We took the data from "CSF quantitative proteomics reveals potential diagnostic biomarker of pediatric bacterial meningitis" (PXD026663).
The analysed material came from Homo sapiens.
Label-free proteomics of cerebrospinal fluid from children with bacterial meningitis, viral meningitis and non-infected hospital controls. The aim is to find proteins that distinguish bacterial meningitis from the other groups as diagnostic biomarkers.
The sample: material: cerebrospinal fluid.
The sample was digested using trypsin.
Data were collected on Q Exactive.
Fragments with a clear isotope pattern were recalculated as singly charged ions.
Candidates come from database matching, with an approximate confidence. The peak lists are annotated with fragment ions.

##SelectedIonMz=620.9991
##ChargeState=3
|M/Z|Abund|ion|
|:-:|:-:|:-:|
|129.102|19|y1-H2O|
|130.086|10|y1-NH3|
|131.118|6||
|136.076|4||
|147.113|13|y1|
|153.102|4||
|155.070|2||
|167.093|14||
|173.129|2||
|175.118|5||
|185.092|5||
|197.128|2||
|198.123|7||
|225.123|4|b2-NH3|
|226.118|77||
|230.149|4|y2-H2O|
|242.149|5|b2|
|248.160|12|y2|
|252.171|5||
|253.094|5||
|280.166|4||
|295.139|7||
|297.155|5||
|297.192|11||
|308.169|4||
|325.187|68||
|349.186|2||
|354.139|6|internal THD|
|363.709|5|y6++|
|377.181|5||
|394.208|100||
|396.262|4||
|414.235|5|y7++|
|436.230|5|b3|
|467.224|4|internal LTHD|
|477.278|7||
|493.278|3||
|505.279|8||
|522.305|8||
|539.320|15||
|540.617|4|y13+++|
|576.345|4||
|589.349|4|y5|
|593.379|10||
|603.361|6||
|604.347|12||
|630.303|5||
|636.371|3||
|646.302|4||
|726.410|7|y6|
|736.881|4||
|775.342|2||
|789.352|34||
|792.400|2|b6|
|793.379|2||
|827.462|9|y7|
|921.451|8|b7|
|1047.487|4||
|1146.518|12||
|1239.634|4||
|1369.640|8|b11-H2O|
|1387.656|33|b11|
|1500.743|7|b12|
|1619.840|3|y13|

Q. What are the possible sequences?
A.
- LQH[+57.0215]LENELTHDIITK, probable, 85%